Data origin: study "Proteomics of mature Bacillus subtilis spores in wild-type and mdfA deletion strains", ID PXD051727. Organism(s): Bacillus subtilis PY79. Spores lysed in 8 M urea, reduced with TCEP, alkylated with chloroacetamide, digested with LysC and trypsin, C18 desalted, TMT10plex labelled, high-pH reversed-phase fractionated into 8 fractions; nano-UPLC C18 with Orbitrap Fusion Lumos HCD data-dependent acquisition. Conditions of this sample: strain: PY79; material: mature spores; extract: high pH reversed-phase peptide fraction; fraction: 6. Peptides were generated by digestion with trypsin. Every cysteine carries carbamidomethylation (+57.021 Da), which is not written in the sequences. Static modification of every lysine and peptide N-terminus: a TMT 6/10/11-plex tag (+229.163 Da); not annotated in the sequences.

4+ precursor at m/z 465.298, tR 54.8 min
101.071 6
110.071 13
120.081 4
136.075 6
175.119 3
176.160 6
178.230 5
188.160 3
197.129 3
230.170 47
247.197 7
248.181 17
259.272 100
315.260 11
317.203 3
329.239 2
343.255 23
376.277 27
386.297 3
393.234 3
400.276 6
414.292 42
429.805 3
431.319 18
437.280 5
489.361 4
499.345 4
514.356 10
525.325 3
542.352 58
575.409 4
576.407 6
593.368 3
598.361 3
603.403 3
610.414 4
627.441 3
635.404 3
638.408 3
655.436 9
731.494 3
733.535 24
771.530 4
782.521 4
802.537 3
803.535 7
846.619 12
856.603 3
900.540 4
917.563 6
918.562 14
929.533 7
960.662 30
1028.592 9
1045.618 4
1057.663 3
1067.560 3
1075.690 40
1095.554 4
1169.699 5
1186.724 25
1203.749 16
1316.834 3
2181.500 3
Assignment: IAQLQDNIKK
Posterior probability: 0.99
PTMs: only the fixed ones; Molecular formula: C75[13C]12H151N18[15N]3O22; Explained intensity: 55%; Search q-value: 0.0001; Protein match: Uncharacterized protein YceH (yceH, O34833); Residues: 349-358; Protein's organism: Bacillus subtilis
Fragment assignments: imm(Q) at 101.071, cleaved tag at 230.170, a1 at 315.260, b1 at 343.255, y1 at 376.277, a2 at 386.297, b2 at 414.292, a3 at 514.356, b3-NH3 at 525.325, b3 at 542.352, y6-H2O++ at 593.368, a4 at 627.441, b4-NH3 at 638.408, b4 at 655.436, y2 at 733.535, y3 at 846.619, y4 at 960.662, y5 at 1075.690, y6-NH3 at 1186.724, y6 at 1203.749, y7 at 1316.834